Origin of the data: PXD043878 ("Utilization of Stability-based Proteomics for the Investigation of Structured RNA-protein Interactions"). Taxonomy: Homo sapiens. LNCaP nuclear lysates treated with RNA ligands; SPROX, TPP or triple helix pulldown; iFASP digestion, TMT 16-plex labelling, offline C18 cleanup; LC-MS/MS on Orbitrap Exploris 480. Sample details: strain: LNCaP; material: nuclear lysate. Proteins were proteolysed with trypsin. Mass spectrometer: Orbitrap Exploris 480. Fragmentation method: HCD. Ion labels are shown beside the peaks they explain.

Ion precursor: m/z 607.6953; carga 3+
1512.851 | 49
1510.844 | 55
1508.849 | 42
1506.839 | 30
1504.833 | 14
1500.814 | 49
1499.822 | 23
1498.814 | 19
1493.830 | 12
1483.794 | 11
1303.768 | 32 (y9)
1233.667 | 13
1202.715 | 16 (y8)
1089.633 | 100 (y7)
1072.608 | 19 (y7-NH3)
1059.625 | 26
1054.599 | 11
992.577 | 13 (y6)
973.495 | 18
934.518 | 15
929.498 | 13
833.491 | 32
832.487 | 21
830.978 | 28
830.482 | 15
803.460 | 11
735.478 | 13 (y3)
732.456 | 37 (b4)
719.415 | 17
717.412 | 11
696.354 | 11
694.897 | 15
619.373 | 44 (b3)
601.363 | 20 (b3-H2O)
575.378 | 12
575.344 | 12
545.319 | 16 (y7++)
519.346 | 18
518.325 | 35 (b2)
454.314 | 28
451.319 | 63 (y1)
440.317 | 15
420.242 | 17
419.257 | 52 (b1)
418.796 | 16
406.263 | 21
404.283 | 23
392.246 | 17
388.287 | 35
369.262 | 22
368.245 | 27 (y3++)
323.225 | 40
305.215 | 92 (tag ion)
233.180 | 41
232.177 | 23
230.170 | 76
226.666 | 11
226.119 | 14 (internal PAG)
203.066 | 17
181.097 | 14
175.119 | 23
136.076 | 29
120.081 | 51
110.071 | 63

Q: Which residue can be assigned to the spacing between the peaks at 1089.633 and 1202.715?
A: A difference of 113.082 is observed; it matches leucine or isoleucine (L/I), residue mass 113.084.

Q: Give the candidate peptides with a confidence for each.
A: (tmtpro)-NVTLPAGEQRK(tmtpro) - very strong, 99%

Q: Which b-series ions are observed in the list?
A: b1, b2, b3 and b4.

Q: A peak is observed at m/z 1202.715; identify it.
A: At m/z 1202.715 the ion is y8, which denotes the last 8 residues (LPAGEQRK), charge 1+.